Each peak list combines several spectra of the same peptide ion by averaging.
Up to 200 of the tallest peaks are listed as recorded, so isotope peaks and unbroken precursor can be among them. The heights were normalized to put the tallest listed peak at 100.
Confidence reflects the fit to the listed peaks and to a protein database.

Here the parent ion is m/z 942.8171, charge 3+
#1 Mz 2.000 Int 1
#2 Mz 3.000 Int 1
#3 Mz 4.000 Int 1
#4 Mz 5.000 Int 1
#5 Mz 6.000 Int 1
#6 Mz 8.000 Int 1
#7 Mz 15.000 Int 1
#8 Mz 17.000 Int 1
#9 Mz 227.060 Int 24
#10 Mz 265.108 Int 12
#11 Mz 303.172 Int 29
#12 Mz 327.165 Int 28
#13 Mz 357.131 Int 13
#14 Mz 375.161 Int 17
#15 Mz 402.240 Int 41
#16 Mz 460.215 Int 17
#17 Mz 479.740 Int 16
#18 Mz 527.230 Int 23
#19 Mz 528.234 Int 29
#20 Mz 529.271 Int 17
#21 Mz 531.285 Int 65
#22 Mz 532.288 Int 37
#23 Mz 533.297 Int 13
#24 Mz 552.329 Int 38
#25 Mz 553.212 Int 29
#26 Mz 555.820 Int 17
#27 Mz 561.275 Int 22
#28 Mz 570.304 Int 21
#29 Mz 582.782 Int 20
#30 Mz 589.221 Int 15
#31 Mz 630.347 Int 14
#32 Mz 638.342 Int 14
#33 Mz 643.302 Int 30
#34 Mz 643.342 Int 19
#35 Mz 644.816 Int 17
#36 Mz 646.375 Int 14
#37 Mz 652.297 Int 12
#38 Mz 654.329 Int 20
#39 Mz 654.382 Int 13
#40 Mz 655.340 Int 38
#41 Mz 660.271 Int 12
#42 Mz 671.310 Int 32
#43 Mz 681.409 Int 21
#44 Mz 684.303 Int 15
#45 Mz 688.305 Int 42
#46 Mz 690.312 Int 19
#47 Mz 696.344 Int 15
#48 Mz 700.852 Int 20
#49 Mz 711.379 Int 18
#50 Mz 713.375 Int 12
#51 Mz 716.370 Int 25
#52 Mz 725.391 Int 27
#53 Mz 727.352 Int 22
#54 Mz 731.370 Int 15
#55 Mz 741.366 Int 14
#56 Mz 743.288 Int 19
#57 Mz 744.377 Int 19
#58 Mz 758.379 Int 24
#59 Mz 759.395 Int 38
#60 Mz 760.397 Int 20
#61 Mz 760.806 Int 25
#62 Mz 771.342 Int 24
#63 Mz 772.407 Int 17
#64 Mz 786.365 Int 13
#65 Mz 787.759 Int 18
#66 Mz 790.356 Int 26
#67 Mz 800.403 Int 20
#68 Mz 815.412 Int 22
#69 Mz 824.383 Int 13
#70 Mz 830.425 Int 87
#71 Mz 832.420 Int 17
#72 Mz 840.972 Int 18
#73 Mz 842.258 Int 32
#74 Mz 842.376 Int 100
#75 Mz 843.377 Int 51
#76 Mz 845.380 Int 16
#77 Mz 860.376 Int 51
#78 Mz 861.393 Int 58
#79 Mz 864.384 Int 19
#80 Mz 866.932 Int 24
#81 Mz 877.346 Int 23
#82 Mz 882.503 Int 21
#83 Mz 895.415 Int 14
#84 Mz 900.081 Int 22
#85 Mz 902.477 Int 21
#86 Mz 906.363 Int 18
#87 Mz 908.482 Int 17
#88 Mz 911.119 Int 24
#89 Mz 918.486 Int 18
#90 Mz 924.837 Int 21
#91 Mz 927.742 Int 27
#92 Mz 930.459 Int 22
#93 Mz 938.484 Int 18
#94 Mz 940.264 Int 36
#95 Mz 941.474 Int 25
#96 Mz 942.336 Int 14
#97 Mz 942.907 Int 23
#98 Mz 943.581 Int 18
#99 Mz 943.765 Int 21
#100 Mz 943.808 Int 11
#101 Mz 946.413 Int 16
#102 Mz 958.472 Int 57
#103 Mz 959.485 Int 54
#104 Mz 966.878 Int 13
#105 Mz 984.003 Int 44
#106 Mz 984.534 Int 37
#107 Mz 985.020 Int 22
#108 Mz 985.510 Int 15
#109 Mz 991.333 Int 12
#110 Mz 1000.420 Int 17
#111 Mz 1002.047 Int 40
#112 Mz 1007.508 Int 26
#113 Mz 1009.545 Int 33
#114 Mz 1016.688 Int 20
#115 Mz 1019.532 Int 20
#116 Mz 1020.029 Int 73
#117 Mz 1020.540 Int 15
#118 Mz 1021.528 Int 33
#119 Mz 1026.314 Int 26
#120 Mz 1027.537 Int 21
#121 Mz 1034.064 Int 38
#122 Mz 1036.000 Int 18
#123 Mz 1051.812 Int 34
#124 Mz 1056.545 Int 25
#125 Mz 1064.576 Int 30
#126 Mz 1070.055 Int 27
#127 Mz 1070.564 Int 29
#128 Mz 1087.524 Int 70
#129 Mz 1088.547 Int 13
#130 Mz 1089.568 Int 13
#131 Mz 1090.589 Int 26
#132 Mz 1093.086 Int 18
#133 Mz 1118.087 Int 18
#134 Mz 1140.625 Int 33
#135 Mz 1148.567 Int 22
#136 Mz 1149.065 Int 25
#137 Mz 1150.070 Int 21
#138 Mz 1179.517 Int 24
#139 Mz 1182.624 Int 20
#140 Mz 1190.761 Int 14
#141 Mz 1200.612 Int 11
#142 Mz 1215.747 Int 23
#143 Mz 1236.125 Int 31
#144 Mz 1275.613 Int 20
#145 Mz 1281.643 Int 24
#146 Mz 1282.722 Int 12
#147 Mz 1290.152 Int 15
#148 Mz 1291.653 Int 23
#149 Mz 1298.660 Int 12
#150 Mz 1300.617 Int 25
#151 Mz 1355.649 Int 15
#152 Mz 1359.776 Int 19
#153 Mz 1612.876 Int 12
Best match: SASVDEVTAPGSLALDLIEQAEVEVQR
Confidence in the match: 90%
Also possible: none
Annotation:
303.17: y2
327.17: b4-H2O
402.24: y3
460.22: b5
479.74: y8(2+)
531.29: y4
532.29: y4 M+1
533.30: y4 M+2
589.22: b6
630.35: y5
688.31: b7
741.37: y6-H2O
759.40: y6
760.40: y6 M+1
771.34: b8-H2O
830.43: y7
842.38: b9-H2O
843.38: b9-H2O M+1
860.38: b9
958.47: y8
959.49: y8 M+1
984.00: y18(2+)
1019.53: y19(2+)
1070.06: y20(2+)
1070.56: y20(2+) M+1
1087.52: y9
1182.62: y10-H2O
1200.61: y10
1612.88: y14

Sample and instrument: The biological source of the sample is Zea mays. Fragmentation was carried out by CID.